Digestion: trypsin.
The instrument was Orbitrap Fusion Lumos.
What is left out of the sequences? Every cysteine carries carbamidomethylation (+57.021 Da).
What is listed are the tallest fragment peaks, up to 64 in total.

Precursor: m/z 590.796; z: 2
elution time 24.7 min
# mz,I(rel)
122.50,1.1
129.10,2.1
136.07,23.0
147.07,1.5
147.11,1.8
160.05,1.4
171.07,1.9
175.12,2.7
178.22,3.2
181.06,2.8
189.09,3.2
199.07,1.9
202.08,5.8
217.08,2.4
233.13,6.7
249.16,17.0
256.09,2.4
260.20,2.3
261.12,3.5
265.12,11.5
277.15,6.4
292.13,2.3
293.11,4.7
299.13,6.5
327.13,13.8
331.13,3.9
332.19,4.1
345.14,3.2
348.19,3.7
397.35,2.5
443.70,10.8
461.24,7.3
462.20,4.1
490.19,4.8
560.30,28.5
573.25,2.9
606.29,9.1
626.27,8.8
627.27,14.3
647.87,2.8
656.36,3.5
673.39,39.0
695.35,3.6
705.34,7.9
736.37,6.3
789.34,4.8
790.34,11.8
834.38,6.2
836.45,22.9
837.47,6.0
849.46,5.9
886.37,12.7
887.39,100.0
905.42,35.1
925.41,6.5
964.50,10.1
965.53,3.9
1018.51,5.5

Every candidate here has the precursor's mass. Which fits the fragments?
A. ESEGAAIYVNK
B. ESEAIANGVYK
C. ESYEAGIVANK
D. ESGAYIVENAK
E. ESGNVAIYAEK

ESGAYIVENAK, candidate D.

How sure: near certain, 99%
Fragment ions: 129.10 y1-H2O, 136.07 Y immonium, 147.11 y1, 189.09 a2, 199.07 b2-H2O, 217.08 b2, 256.09 b3-H2O, 292.13 internal GAY, 327.13 b4-H2O, 332.19 y3, 345.14 b4, 348.19 internal AYI, 461.24 y4, 490.19 b5-H2O, 560.30 y5, 656.36 y6-NH3, 673.39 y6, 836.45 y7, 964.50 y9